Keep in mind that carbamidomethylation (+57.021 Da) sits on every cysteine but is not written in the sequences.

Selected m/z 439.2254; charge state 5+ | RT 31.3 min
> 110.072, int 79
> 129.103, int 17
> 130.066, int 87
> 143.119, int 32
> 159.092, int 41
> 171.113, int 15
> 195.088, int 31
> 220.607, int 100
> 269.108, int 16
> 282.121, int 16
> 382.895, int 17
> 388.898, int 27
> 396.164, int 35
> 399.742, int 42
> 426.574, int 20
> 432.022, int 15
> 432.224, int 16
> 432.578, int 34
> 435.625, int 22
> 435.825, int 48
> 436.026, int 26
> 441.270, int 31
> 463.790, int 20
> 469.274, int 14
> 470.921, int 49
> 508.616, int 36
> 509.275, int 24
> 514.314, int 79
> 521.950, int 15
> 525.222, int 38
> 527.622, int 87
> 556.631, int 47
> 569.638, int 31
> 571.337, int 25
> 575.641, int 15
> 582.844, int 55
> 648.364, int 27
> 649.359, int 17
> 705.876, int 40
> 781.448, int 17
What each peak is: {"y6²⁺": 399.742, "y7²⁺": 463.790, "y8²⁺": 514.314, "y9²⁺": 582.844, "y9³⁺": 388.898, "y10²⁺": 648.364, "y10³⁺": 432.578, "y11²⁺": 705.876, "y11³⁺": 470.921, "y12³⁺": 508.616, "y13³⁺": 527.622, "y14³⁺": 556.631, "y15³⁺": 575.641, "b2": 195.088, "b3": 282.121, "b5": 525.222, "y6-NH3": 781.448, "parent-H2O⁵⁺": 435.625, "parent-NH3⁵⁺": 435.825, "GL-CO internal": 143.119, "GL internal": 171.113, "MH internal": 269.108, "Imm-H": 110.072, "Imm-W": 159.092, "parent-NH3⁵⁺ M+1": 436.026}
Proposed peptides:
#1 HGSWGSGLDMHTKPWIRAR - confident, 99%
Mods: none
Precursor error: +2.2 ppm
Explained intensity: 67%
Measured neutral mass: 2191.091 Da
Order not shown by the fragments: H1-G2, P14-R19

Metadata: Sample species: Homo sapiens. Peptides were produced with trypsin as the protease. Peptide fragmentation: HCD.